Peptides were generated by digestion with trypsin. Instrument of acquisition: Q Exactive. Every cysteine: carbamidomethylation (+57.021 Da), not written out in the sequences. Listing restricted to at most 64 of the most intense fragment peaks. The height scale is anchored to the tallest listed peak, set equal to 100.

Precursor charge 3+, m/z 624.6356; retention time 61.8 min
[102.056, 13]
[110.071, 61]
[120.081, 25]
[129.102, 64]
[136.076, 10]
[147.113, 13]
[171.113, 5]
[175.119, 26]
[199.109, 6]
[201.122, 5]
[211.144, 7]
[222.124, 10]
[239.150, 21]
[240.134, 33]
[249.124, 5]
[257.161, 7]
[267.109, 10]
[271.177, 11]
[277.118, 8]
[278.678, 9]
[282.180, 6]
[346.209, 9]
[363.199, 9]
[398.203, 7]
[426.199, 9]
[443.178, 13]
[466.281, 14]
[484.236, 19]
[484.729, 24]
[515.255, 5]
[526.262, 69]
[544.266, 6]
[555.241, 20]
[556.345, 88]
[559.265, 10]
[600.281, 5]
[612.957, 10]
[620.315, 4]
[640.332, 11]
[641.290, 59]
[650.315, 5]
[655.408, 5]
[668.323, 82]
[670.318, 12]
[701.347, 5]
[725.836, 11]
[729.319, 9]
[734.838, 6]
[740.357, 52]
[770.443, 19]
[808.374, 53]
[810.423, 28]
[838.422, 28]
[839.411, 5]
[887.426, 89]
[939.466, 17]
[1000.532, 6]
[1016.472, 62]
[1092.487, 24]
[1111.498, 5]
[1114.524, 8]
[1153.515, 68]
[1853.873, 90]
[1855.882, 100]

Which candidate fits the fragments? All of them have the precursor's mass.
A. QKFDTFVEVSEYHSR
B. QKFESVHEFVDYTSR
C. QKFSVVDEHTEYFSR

B, sequence QKFESVHEFVDYTSR.

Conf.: 0.99
Matched peaks:
y1: 175.119
y3: 363.199
y4: 526.262
y5: 641.290
y6: 740.357
y7: 887.426
y8: 1016.472
y11 2+: 670.318
y12 2+: 734.838
y13 2+: 808.374
b2: 257.161
y12-H2O 2+: 725.836
b2-H2O: 239.150
b2-NH3: 240.134
b2-H2O 2+: 120.081
b7-H2O: 838.422
b7-NH3: 839.411
b8-H2O 2+: 484.236
b8-NH3 2+: 484.729
b9-H2O: 1114.524
internal FE-CO: 249.124
internal HE: 267.109
internal FE: 277.118
imm(E): 102.056
imm(H): 110.071
imm(Y): 136.076